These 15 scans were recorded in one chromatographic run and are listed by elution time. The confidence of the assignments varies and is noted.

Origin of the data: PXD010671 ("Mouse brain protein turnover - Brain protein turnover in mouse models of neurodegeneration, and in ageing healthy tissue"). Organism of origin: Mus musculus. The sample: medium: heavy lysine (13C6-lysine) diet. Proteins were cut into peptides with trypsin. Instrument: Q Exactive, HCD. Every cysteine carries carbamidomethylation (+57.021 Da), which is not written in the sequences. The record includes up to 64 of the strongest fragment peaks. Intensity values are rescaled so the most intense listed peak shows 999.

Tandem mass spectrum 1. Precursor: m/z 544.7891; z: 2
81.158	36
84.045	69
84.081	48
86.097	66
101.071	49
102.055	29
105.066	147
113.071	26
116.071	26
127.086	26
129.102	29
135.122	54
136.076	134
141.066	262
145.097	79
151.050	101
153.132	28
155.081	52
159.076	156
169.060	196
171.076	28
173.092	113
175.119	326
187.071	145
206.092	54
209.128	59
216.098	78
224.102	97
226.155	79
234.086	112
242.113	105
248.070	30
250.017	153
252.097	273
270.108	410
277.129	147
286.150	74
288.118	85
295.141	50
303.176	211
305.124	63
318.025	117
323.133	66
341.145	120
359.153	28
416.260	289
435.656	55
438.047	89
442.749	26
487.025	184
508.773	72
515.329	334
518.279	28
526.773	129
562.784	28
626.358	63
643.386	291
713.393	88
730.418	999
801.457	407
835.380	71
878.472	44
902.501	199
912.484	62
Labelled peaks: 175.119 [y1], 303.176 [y2], 416.260 [y3], 515.329 [y4], 643.386 [y5], 730.418 [y6], 801.457 [y7], 902.501 [y8], 187.071 [b2], 288.118 [b3], 359.153 [b4], 286.150 [y2-NH3], 626.358 [y5-NH3], 713.393 [y6-NH3], 442.749 [y8-H2O(2+)], 169.060 [b2-H2O], 270.108 [b3-H2O], 341.145 [b4-H2O], 159.076 [a2], 145.097 [int. TA-CO], 155.081 [int. TA-H2O], 173.092 [int. TA], 216.098 [int. SQ], 84.045 [imm. Q-NH3], 86.097 [imm. L/I], 101.071 [imm. Q]
Proposed sequence: (+42.01)-GSTASQVLQR
Probability: 0.90
Other candidates: none

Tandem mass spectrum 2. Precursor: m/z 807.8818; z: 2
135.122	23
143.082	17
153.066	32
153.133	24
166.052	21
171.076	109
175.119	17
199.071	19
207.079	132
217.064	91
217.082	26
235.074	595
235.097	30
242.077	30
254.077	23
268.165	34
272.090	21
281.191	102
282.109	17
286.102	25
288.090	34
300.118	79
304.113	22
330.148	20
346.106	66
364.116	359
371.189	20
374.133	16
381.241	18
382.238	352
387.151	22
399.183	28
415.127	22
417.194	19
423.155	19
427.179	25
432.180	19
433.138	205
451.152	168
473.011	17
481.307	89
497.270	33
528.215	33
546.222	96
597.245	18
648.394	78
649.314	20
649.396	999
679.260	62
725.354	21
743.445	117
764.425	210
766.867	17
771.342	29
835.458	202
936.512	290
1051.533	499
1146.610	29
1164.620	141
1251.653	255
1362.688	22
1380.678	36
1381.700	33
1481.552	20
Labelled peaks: 153.133 [y1], 281.191 [y3], 382.238 [y4], 481.307 [y5], 649.396 [y7], 764.425 [y8], 835.458 [y9], 936.512 [y10], 1051.533 [y11], 1164.620 [y12], 1251.653 [y13], 1380.678 [y14], 235.074 [b2], 364.116 [b3], 451.152 [b4], 679.260 [b6], 135.122 [y1-H2O], 1146.610 [y12-H2O], 1362.688 [y14-H2O], 725.354 [y15-H2O(2+)], 171.076 [b2-CH4SO], 217.064 [b2-H2O], 300.118 [b3-CH4SO], 346.106 [b3-H2O], 387.151 [b4-CH4SO], 433.138 [b4-H2O], 546.222 [b5-H2O], 207.079 [a2], 423.155 [a4], 199.071 [int. SE-H2O], 217.082 [int. SE], 268.165 [int. PAV], 286.102 [int. SES-H2O], 304.113 [int. SES], 417.194 [int. SESL], 497.270 [int. PAVTGA]
Proposed sequence: M(+15.99)SESLDTADPAVTGAK(+6.02)
Probability: 0.99
Other candidates: none

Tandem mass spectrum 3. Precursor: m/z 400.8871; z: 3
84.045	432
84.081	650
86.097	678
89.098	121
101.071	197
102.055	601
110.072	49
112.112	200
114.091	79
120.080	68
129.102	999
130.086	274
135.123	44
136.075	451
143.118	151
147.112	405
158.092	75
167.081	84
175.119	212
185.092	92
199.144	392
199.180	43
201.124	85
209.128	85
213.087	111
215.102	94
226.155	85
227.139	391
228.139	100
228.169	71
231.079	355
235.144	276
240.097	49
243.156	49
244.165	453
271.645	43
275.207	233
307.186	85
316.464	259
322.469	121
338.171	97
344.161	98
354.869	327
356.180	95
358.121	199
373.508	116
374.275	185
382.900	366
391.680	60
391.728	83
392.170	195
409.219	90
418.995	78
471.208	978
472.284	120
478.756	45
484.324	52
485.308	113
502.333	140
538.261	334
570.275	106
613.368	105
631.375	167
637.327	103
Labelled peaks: 147.112 [y1], 275.207 [y2], 374.275 [y3], 502.333 [y4], 631.375 [y5], 227.139 [b2], 356.180 [b3], 471.208 [b4], 570.275 [b5], 129.102 [y1-H2O], 130.086 [y1-NH3], 484.324 [y4-H2O], 485.308 [y4-NH3], 243.156 [y4-NH3(2+)], 613.368 [y5-H2O], 307.186 [y5-H2O(2+)], 478.756 [y8-H2O(2+)], 209.128 [b2-H2O], 338.171 [b3-H2O], 112.112 [a1], 199.144 [a2], 84.045 [imm. E-H2O], 84.081 [imm. K-NH3], 86.097 [imm. L/I], 101.071 [imm. Q], 102.055 [imm. E]
Proposed sequence: (+26.02)-LSEDVEQVKK
Probability: 0.90
Other candidates: none

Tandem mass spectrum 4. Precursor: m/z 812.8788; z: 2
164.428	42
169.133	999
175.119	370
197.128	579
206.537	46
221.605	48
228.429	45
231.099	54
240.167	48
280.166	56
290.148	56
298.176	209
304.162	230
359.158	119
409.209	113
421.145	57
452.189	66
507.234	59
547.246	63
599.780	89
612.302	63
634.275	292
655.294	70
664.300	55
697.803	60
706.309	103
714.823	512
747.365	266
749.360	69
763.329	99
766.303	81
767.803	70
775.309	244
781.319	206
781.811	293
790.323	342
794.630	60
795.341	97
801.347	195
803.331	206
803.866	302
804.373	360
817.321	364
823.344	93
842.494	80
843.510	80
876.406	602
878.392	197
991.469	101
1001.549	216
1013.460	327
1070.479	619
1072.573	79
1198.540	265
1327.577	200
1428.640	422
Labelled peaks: 175.119 [y1], 304.162 [y2], 547.246 [y4], 634.275 [y5], 747.365 [y6], 876.406 [y7], 1013.460 [y8], 507.234 [y8(2+)], 1070.479 [y9], 1198.540 [y10], 599.780 [y10(2+)], 1327.577 [y11], 664.300 [y11(2+)], 1428.640 [y12], 714.823 [y12(2+)], 197.128 [b2], 298.176 [b3], 612.302 [b6], 749.360 [b7], 878.392 [b8], 991.469 [b9], 655.294 [y11-H2O(2+)], 706.309 [y12-NH3(2+)], 280.166 [b3-H2O], 409.209 [b4-H2O], 169.133 [a2], 803.866 [p-H2O(2+)], 804.373 [p-NH3(2+)], 231.099 [int. TE], 359.158 [int. TEQ], 452.189 [int. EQGH]
Proposed sequence: (+26.02)-AVTEQGHELSNEER
Probability: 0.80
Other candidates: another sequence or form 0.20

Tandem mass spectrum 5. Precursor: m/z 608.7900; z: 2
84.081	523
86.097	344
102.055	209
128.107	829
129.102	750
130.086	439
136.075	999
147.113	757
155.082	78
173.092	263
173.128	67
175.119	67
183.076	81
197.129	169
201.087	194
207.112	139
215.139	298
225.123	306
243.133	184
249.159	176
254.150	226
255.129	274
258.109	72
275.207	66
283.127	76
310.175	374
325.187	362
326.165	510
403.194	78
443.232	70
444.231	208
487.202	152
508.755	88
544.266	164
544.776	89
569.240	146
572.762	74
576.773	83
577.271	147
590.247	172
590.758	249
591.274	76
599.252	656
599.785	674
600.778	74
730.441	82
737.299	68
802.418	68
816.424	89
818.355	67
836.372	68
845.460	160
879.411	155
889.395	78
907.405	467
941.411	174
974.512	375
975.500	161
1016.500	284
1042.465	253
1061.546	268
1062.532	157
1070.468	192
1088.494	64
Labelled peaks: 147.113 [y1], 310.175 [y2], 1016.500 [y9], 508.755 [y9(2+)], 544.266 [y10(2+)], 201.087 [b2], 737.299 [b7], 836.372 [b8], 907.405 [b9], 1070.468 [b10], 129.102 [y1-H2O], 130.086 [y1-NH3], 183.076 [b2-H2O], 818.355 [b8-H2O], 889.395 [b9-H2O], 102.055 [a1], 173.092 [a2], 879.411 [a9], 599.785 [p-H2O(2+)], 84.081 [imm. K-NH3], 86.097 [imm. L/I], 136.075 [imm. Y]
Proposed sequence: EAAENSLVAYK plus a sodium ion in place of a proton (+21.982 Da), site not determined
Probability: 0.90
Other candidates: none

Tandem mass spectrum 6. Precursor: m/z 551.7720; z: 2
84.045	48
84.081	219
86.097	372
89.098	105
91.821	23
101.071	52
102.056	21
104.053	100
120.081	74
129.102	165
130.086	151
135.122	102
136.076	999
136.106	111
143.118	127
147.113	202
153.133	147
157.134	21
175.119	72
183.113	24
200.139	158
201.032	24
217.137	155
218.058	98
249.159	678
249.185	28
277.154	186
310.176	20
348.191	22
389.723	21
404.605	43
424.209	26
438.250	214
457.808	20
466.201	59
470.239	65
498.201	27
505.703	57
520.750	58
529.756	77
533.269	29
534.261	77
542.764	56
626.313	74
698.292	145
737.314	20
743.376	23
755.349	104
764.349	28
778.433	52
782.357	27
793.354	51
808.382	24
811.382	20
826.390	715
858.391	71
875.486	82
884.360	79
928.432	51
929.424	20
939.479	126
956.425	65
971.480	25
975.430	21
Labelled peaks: 147.113 [y1], 626.313 [y6], 755.349 [y7], 826.390 [y8], 939.479 [y9], 470.239 [y9(2+)], 277.154 [b2], 348.191 [b3], 956.425 [b9], 129.102 [y1-H2O], 130.086 [y1-NH3], 808.382 [y8-H2O], 249.159 [a2], 928.432 [a9], 542.764 [p-H2O(2+)], 84.045 [imm. E-H2O], 84.081 [imm. K-NH3], 86.097 [imm. L/I], 102.056 [imm. E], 136.076 [imm. Y]
Proposed sequence: YLAEVATGEK, carrying a sodium ion in place of a proton (+21.982 Da) at an undetermined site
Probability: 0.90
Other candidates: none

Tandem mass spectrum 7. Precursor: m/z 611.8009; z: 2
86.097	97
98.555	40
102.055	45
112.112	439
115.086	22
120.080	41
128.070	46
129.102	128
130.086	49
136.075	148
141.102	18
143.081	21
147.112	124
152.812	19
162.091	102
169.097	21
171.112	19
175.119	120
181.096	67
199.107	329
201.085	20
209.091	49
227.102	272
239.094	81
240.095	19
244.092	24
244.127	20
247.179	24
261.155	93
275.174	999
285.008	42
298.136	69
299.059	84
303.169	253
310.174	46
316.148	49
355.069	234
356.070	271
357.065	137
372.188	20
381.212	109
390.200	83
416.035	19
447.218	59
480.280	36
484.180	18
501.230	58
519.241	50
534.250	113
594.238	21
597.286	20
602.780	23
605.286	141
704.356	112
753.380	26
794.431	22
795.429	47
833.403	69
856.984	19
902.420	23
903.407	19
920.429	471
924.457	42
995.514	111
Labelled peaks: 147.112 [y1], 261.155 [y2], 447.218 [y4], 534.250 [y5], 605.286 [y6], 704.356 [y7], 920.429 [y9], 303.169 [b2], 390.200 [b3], 519.241 [b4], 833.403 [b8], 129.102 [y1-H2O], 130.086 [y1-NH3], 244.127 [y2-NH3], 902.420 [y9-H2O], 903.407 [y9-NH3], 372.188 [b3-H2O], 501.230 [b4-H2O], 162.091 [a1], 275.174 [a2], 171.112 [int. VA], 244.092 [int. EN], 298.136 [int. SEV-H2O], 316.148 [int. SEV], 86.097 [imm. L/I], 102.055 [imm. E], 136.075 [imm. Y]
Proposed sequence: (+26.02)-YLSEVASGENK
Probability: 0.80
Other candidates: another sequence or form 0.20

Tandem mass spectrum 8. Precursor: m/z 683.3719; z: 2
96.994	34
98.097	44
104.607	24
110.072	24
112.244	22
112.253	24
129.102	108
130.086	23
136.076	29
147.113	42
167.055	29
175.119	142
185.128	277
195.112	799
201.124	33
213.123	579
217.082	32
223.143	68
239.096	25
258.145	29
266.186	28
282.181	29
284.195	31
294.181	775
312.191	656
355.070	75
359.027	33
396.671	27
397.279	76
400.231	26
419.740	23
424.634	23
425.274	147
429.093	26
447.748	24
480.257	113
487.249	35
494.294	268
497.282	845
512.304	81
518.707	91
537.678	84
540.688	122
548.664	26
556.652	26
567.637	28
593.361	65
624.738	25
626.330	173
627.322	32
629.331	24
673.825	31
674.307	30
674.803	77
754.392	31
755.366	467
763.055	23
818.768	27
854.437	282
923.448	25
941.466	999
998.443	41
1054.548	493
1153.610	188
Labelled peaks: 175.119 [y1], 400.231 [y3], 497.282 [y4], 626.330 [y5], 755.366 [y6], 854.437 [y7], 941.466 [y8], 1054.548 [y9], 1153.610 [y10], 213.123 [b2], 312.191 [b3], 425.274 [b4], 512.304 [b5], 480.257 [y4-NH3], 923.448 [y8-H2O], 195.112 [b2-H2O], 294.181 [b3-H2O], 494.294 [b5-H2O], 593.361 [b6-H2O], 98.097 [a1], 185.128 [a2], 284.195 [a3], 397.279 [a4], 201.124 [int. IS]
Proposed sequence: (+26.02)-VSVISVEEPPQR
Probability: 0.90
Other candidates: none

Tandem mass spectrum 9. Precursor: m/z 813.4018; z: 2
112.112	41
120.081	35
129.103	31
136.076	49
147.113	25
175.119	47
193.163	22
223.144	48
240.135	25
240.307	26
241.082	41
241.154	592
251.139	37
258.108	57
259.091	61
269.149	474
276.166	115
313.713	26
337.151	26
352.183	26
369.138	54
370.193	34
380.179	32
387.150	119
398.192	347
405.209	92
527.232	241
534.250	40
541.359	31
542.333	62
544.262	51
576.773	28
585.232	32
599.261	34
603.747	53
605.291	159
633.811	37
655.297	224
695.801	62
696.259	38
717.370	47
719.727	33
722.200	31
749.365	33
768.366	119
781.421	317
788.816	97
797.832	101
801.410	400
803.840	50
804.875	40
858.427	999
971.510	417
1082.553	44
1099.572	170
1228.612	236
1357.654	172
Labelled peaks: 175.119 [y1], 276.166 [y2], 405.209 [y3], 534.250 [y4], 605.291 [y5], 801.410 [y7], 858.427 [y8], 971.510 [y9], 1099.572 [y10], 1228.612 [y11], 1357.654 [y12], 269.149 [b2], 398.192 [b3], 527.232 [b4], 655.297 [b5], 768.366 [b6], 1082.553 [y10-NH3], 251.139 [b2-H2O], 380.179 [b3-H2O], 241.154 [a2], 370.193 [a3], 241.082 [int. EE-H2O], 258.108 [int. EQ], 259.091 [int. EE], 369.138 [int. EEQ-H2O], 387.150 [int. EEQ]
Proposed sequence: (+26.02)-ELEEQLGPVAEETR
Probability: 0.90
Other candidates: none

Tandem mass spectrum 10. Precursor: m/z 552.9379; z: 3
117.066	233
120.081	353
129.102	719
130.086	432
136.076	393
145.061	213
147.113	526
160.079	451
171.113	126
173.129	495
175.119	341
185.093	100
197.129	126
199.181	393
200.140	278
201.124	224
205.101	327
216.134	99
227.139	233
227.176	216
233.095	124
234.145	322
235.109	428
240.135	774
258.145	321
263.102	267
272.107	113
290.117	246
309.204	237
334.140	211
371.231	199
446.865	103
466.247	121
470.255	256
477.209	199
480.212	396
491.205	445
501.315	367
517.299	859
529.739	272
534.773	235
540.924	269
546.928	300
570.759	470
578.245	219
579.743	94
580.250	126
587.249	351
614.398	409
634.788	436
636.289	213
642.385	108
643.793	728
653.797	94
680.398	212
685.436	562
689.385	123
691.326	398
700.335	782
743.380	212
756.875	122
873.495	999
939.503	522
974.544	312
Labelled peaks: 147.113 [y1], 234.145 [y2], 517.299 [y5], 529.739 [y10(2+)], 587.249 [y11(2+)], 643.793 [y12(2+)], 700.335 [y13(2+)], 756.875 [y14(2+)], 145.061 [b2], 258.145 [b3], 371.231 [b4], 129.102 [y1-H2O], 130.086 [y1-NH3], 216.134 [y2-H2O], 578.245 [y11-H2O(2+)], 634.788 [y12-H2O(2+)], 691.326 [y13-H2O(2+)], 240.135 [b3-H2O], 117.066 [a2]
Proposed sequence: GSLLIDSSTIDPSVSK with a calcium ion in place of two protons (+37.947 Da); the site is not settled
Probability: 0.90
Other candidates: none

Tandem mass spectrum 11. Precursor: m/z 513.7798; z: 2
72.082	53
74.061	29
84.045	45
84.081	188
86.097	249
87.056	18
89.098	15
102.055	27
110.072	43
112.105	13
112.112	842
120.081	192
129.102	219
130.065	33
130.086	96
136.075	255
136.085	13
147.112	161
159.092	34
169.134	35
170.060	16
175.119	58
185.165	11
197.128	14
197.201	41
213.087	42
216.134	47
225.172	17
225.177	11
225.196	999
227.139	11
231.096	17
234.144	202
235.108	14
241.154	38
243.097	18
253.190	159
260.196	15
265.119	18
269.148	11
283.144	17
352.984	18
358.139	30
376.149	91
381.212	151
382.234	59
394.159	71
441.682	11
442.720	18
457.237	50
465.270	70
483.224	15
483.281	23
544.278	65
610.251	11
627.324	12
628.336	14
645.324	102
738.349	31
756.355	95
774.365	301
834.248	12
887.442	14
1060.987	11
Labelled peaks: 147.112 [y1], 234.144 [y2], 381.212 [y3], 544.278 [y4], 645.324 [y5], 774.365 [y6], 887.442 [y7], 253.190 [b2], 382.234 [b3], 483.281 [b4], 129.102 [y1-H2O], 130.086 [y1-NH3], 216.134 [y2-H2O], 756.355 [y6-H2O], 465.270 [b4-H2O], 628.336 [b5-H2O], 112.112 [a1], 225.196 [a2], 213.087 [int. ET-H2O], 231.096 [int. ET], 235.108 [int. FS], 265.119 [int. TY], 376.149 [int. ETY-H2O], 394.159 [int. ETY], 74.061 [imm. T], 84.045 [imm. E-H2O], 84.081 [imm. K-NH3], 86.097 [imm. L/I], 102.055 [imm. E], 120.081 [imm. F], 136.075 [imm. Y]
Proposed sequence: (+26.02)-LIETYFSK
Probability: 0.90
Other candidates: none

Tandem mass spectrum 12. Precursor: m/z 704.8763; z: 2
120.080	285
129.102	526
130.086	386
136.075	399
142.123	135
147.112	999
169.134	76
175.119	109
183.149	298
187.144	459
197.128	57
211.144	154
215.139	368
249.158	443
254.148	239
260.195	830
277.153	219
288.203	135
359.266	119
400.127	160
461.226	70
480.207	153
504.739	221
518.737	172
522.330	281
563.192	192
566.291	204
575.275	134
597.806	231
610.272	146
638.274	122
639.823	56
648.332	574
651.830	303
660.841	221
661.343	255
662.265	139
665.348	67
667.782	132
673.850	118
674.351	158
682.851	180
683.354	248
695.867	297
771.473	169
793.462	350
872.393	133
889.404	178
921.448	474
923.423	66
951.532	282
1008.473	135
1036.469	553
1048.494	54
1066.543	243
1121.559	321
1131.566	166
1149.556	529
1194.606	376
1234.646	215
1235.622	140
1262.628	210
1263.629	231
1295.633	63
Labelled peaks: 147.112 [y1], 260.195 [y2], 771.473 [y7], 1066.543 [y10], 1194.606 [y12], 597.806 [y12(2+)], 648.332 [y13(2+)], 215.139 [b2], 480.207 [b5], 638.274 [b7], 889.404 [b10], 1036.469 [b11], 1149.556 [b12], 1262.628 [b13], 129.102 [y1-H2O], 130.086 [y1-NH3], 639.823 [y13-NH3(2+)], 197.128 [b2-H2O], 254.148 [b3-H2O], 187.144 [a2], 1008.473 [a11], 1121.559 [a12], 1234.646 [a13], 695.867 [p-H2O(2+)], 120.080 [imm. F], 1263.629 [b13 13C]
Proposed sequence: LTGADGTPPGFLLK with a sodium ion in place of a proton (+21.982 Da) (unlocalised)
Probability: 0.90
Other candidates: none

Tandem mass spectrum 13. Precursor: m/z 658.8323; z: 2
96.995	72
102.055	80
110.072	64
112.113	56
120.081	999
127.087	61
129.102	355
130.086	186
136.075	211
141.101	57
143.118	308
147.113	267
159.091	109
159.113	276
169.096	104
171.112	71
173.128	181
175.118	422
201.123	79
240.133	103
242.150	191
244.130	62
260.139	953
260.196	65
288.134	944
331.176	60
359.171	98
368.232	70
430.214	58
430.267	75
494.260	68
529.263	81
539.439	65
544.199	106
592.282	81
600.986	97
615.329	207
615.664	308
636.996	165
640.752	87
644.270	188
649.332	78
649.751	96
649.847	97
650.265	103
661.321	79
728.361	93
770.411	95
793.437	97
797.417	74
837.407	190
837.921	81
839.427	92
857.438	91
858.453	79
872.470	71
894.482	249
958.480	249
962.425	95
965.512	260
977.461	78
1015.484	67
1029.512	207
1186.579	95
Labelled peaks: 147.113 [y1], 260.196 [y2], 494.260 [y4], 770.411 [y6], 857.438 [y7], 958.480 [y8], 1029.512 [y9], 288.134 [b2], 359.171 [b3], 129.102 [y1-H2O], 130.086 [y1-NH3], 430.267 [y4-CH4SO], 839.427 [y7-H2O], 260.139 [a2], 331.176 [a3], 173.128 [int. SL-CO], 201.123 [int. SL], 120.081 [imm. F], 136.075 [imm. Y]
Proposed sequence: (+26.02)-NFATSLYSM(+15.99)IK
Probability: 0.85
Other candidates: another sequence or form 0.15

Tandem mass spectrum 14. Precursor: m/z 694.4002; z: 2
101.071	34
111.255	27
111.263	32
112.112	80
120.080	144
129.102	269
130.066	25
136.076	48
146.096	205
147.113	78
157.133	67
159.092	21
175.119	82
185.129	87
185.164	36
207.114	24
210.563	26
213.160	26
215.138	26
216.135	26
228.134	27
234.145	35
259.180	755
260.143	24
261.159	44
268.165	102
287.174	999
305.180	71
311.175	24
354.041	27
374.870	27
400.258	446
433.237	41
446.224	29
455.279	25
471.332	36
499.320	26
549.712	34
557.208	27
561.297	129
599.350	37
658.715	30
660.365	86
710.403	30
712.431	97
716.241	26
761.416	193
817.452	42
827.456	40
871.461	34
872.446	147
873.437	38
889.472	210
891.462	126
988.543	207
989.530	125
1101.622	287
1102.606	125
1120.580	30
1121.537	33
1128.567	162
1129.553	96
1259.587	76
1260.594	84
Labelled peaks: 147.113 [y1], 234.145 [y2], 305.180 [y3], 433.237 [y4], 561.297 [y5], 660.365 [y6], 761.416 [y7], 889.472 [y8], 988.543 [y9], 1101.622 [y10], 287.174 [b2], 400.258 [b3], 499.320 [b4], 129.102 [y1-H2O], 216.135 [y2-H2O], 871.461 [y8-H2O], 872.446 [y8-NH3], 112.112 [a1], 259.180 [a2], 471.332 [a4], 185.164 [int. LV-CO], 213.160 [int. LV], 228.134 [int. VQ], 261.159 [int. FL], 101.071 [imm. Q], 120.080 [imm. F]
Proposed sequence: (+26.02)-LFLVQTVQQASK
Probability: 0.85
Other candidates: another sequence or form 0.15

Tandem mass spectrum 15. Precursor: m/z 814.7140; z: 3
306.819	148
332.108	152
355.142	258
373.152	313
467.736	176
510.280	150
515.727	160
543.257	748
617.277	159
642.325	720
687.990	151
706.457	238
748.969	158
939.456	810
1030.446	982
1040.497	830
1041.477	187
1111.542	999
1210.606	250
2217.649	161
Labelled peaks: 939.456 [y8], 1040.497 [y9], 1111.542 [y10], 1210.606 [y11], 373.152 [b3], 543.257 [b5], 642.325 [b6], 1030.446 [b10], 355.142 [b3-H2O], 332.108 [int. TDD]
Proposed sequence: (+26.02)-VSCLGVTDDGMAVATGSWDSFLK
Probability: 0.40
Other candidates: another sequence or form 0.60